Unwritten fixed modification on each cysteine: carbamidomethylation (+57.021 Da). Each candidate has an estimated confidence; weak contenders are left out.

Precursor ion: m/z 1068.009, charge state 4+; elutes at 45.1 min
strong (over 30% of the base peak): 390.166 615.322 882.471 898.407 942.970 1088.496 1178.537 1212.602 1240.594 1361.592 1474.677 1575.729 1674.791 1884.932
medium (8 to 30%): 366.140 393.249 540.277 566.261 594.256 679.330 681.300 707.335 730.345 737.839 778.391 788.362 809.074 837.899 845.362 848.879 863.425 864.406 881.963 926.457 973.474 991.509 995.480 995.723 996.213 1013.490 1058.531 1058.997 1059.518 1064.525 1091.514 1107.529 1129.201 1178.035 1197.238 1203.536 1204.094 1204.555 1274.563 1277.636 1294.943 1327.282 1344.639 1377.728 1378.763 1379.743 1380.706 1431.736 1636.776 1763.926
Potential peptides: {"FAAPYEGFICESDQTKPLSNQPIVTISADDKDDTANGPR isolated at M+1": "90%"}
Elemental formula: C184H283N49O66S
Calculated monoisotopic mass: 4267.0015 Da
Explained intensity: 55%
Source protein: Cadherin-11 (CDH11, P55287)
Position in protein: 488-526
Observed mass: 4268.007 Da (M+1 peak)
Order not fixed by the main ion series: F1-E6, G7-F8, C10-K16, P17-L18, S19-Q21, P22-I23, T34-R39
Fragment assignments: y13 (1361.592), y23^2 (1212.602), y15 (1575.729), int. PYE (390.166), y18^2 (942.970), y6 (615.322), y10 (1088.496), y14 (1474.677), y18 (1884.932), y16 (1674.791), int. PYEGF (594.256), y8 (845.362), y11 (1203.536), int. PLSNQ (540.277), y12 (1274.563), y15^2 (788.362), y33^3 (1197.238), y7 (730.345), y21^2 (1107.529), y9 (973.474), int. PYEGFI (707.335), y13^2 (681.300), y30^3 (1091.514), y30^2 (1636.776), y16^2 (837.899), y23-NH3^2 (1204.094), y31^3 (1129.201), y14^2 (737.839)

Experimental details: Sample origin: Homo sapiens. Experimental condition: strain: primary adipose-derived stem cells; medium: StemPro E8 serum- and albumin-free medium; time: 24 h preconditioning; method: nanoUPLC C18 reversed phase, Q Exactive Plus, positive mode, label-free. Proteolysis was carried out with trypsin. Peptides were fragmented with HCD.